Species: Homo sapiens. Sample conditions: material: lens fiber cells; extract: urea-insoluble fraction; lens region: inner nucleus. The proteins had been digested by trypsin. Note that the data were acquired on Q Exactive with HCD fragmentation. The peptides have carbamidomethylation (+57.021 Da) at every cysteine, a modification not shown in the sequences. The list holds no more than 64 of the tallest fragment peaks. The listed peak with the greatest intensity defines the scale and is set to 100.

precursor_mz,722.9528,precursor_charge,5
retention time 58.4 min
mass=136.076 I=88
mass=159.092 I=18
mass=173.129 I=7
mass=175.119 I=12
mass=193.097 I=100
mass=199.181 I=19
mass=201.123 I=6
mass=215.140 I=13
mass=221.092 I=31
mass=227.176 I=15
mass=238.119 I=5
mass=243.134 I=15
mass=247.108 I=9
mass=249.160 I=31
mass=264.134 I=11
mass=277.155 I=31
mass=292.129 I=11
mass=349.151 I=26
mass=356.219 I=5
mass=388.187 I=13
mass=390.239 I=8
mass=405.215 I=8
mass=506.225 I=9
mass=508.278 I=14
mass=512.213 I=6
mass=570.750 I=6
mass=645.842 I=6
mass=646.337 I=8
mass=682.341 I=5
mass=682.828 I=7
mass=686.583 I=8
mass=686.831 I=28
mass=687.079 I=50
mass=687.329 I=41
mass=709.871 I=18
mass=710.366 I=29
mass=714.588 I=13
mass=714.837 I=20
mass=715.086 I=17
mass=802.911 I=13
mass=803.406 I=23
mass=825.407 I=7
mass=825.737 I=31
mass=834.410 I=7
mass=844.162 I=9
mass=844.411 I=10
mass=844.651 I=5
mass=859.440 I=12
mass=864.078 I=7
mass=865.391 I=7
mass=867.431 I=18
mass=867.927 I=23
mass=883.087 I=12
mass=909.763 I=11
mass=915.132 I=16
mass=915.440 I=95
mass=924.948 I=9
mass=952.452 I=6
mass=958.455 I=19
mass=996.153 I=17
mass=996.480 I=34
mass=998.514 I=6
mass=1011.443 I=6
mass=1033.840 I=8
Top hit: GYQYLLEPGDFRHWNEWGAFQ(+0.98)PQMQSLRR 0.60 or GYQYLLEPGDFRHWNEWGAFQPQMQSLRR isolated at M+1 0.15 or GYQYLLEPGDFRHWN(+0.98)EWGAFQPQMQSLRR 0.10
Protein: Beta-crystallin B1 (CRYBB1, P53674)
Species: Homo sapiens
Annotated peaks (first sequence): 193.097: a2 | 915.440: y22+++ | 136.076: immonium Y | 996.480: y24+++ M+1 | 221.092: b2 | 825.737: y19+++ | 249.160: internal-YL-CO | 277.155: internal-YL | 710.366: y12++ | 349.151: b3 | 803.406: y13++ | 867.927: y14++ | 199.181: internal-LL-CO | 958.455: y23+++ | 867.431: b7 | 159.092: immonium W | 996.153: y24+++ | 243.134: internal-LE | 227.176: internal-LL | 508.278: y8++ | 215.140: internal-LE-CO | 175.119: y1 | 883.087: y21+++ | 264.134: internal-YQ-CO | 292.129: internal-YQ | 924.948: y15++ | 646.337: y10++ | 390.239: internal-YLL | 405.215: internal-QYL | 1033.840: y25+++ | 173.129: internal-SL-CO | 864.078: y20+++ | 512.213: b4 | 998.514: y8-NH3 | 201.123: internal-SL | 356.219: internal-LLE